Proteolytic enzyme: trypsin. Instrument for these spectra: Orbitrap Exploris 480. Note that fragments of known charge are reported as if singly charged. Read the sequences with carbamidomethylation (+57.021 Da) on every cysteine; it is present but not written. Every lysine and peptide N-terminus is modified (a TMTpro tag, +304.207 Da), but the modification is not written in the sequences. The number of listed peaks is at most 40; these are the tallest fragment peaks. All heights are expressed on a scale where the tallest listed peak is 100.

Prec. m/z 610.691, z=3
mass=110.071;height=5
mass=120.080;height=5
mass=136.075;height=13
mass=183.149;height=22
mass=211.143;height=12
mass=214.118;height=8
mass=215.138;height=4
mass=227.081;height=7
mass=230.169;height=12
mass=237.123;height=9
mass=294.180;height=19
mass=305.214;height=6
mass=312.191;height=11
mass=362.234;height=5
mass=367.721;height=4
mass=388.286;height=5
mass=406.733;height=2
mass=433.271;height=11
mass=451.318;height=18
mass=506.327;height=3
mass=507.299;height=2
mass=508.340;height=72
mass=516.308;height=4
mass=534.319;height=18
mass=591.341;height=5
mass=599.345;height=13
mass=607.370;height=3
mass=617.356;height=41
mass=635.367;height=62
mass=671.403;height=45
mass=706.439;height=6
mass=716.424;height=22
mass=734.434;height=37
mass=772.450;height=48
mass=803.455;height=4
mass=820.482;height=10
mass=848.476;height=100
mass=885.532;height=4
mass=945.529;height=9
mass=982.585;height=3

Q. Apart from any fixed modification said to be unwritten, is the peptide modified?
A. No, there is none to report.

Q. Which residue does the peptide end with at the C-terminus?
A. Lysine, i.e. K.

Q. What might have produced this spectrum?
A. GATTVNPLTYGK
Est. probability: 99%

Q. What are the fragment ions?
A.
451.318 → y1
508.340 → y2
671.403 → y3
772.450 → y4
885.532 → y5
982.585 → y6
362.234 → b1
433.271 → b2
534.319 → b3
635.367 → b4
734.434 → b5
848.476 → b6
945.529 → b7
516.308 → b3-H2O
617.356 → b4-H2O
716.424 → b5-H2O
506.327 → a3
607.370 → a4
706.439 → a5
820.482 → a6
183.149 → int PL-CO
211.143 → int PL
214.118 → int VN
215.138 → int LT
294.180 → int PLT-H2O
312.191 → int PLT
136.075 → imm. Y
305.214 → tag ion